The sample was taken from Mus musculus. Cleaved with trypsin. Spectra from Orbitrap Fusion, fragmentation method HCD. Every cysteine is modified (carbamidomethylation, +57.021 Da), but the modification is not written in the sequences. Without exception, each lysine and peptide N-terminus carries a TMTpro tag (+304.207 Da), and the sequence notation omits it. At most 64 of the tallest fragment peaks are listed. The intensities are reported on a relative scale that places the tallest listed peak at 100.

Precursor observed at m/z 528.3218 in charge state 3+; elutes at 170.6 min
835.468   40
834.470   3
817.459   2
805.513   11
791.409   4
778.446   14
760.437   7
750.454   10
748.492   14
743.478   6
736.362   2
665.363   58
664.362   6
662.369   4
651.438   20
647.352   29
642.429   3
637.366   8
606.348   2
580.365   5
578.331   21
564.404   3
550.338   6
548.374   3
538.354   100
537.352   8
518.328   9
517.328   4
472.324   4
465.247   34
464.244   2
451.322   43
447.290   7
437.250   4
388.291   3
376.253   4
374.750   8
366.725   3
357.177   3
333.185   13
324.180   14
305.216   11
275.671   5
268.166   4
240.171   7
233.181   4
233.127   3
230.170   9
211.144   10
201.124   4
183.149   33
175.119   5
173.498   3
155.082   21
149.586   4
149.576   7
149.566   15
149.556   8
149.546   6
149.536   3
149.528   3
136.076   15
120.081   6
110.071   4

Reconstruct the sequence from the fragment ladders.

The precursor's neutral mass is 1581.944 Da, given m/z 528.3218 and charge 3+.

The y ladder begins at 19.018 (water plus a proton) and is read from the C-terminus:
y1 451.322: +432.304 = K(+304.21)
y2 538.354: +87.032 = S
y3 651.438: +113.084 = L/I
y4 748.492: +97.054 = P
y5 805.513: +57.021 = G
MH+ exceeds the last y ion by 777.44, corresponding to an unresolved gap

b-ion ladder, read starting at the N-terminus, from a single proton (1.007):
b1 465.247: +464.240 = C(+57.02) with the terminal +304.21
b2 578.331: +113.084 = L/I
b3 665.363: +87.032 = S
b4 778.446: +113.083 = L/I
b5 835.468: +57.022 = G

Match: CISIGPISK, calculated mass 1581.941 Da. Telling L from I takes more than these masses.

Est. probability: 0.99
What each peak is: 155.082 int(GP); 183.149 int(PI-CO); 201.124 int(IS); 211.144 int(PI); 268.166 int(IGP); 305.216 cleaved tag; 374.750 y4^2; 437.250 a1; 451.322 y1; 465.247 b1; 538.354 y2; 550.338 a2; 578.331 b2; 637.366 a3; 647.352 b3-H2O; 651.438 y3; 665.363 b3; 748.492 y4; 750.454 a4; 760.437 b4-H2O; 778.446 b4; 805.513 y5; 817.459 b5-H2O; 835.468 b5